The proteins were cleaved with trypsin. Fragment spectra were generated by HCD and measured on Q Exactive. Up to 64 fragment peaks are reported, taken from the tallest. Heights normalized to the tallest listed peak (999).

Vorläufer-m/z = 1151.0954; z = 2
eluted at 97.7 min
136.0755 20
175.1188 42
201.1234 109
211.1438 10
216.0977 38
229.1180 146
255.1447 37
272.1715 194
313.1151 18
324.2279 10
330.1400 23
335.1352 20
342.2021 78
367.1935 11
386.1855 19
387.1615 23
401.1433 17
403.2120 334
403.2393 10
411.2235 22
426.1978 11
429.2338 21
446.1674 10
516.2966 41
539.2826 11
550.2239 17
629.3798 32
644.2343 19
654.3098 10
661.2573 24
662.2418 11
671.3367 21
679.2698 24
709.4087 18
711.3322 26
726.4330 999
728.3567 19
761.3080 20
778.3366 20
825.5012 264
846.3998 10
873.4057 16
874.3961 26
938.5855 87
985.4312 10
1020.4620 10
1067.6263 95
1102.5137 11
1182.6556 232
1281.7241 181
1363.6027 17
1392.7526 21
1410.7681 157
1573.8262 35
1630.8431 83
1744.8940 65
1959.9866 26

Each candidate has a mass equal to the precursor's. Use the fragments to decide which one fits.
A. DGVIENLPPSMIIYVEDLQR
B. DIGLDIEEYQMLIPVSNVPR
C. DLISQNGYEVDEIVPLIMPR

Option C, DLISQNGYEVDEIVPLIMPR.

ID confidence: 99%
Annotated peaks: 136.0755 -> Y immonium | 175.1188 -> y1 | 201.1234 -> a2 | 211.1438 -> int. PL | 216.0977 -> int. SQ | 229.1180 -> b2 | 255.1447 -> y2-NH3 | 272.1715 -> y2 | 324.2279 -> int. PLI | 330.1400 -> int. SQN | 335.1352 -> int. NGY | 342.2021 -> b3 | 386.1855 -> y3-NH3 | 387.1615 -> int. SQNG | 403.2120 -> y3 | 411.2235 -> b4-H2O | 429.2338 -> b4 | 516.2966 -> y4 | 539.2826 -> b5-H2O | 629.3798 -> y5 | 654.3098 -> b6-NH3 | 671.3367 -> b6 | 709.4087 -> y6-NH3 | 711.3322 -> b7-NH3 | 726.4330 -> y6 | 728.3567 -> b7 | 825.5012 -> y7 | 873.4057 -> b8-H2O | 874.3961 -> b8-NH3 | 938.5855 -> y8 | 1020.4620 -> b9 | 1067.6263 -> y9 | 1102.5137 -> b10-NH3 | 1182.6556 -> y10 | 1281.7241 -> y11 | 1363.6027 -> b12 | 1392.7526 -> y12-H2O | 1410.7681 -> y12 | 1573.8262 -> y13 | 1630.8431 -> y14 | 1744.8940 -> y15 | 1959.9866 -> y17